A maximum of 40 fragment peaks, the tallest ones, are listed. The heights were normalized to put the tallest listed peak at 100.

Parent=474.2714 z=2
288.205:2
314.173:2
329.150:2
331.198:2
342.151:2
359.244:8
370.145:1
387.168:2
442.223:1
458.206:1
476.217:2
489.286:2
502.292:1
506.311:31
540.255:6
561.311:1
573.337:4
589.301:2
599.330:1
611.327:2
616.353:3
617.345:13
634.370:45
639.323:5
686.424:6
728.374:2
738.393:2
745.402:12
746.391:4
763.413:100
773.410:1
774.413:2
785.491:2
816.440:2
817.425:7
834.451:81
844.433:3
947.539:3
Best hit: LAEQFAIR (0.99)
PTMs: none; Molecular formula: C43H70N12O12; Precursor mass error: +4.9 ppm; Explained intensity: 86%; Backbone bonds with an ion: 6 of 7; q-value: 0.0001; Measured neutral mass: 946.528 Da; Residues the ladder does not order: I7-R8
Fragment matches: 763.41 y6; 834.45 y7; 634.37 y5; 506.31 y4; 617.35 y5-NH3; 745.40 y6-H2O; 359.24 y3; 817.43 y7-NH3; 746.39 y6-NH3; 947.54 p; 288.21 y2; 329.15 int. AEQ; 816.44 y7-H2O; 589.30 b5; 489.29 y4-NH3; 476.22 int. AEQF; 314.17 b3

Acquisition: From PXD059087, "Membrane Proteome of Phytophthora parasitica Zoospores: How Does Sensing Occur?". Source species: Phytophthora nicotianae. Sample conditions: material: zoospore flagella membrane fraction; time: zoospore stage; medium: V8 liquid medium, then 2% water agar for 7 days, zoospores released in water; extract: membrane-enriched (Mem-PER), SDS-PAGE gel band in-gel tryptic digest. Cleavage enzyme: trypsin. Tandem mass spectra were obtained on timsTOF Pro.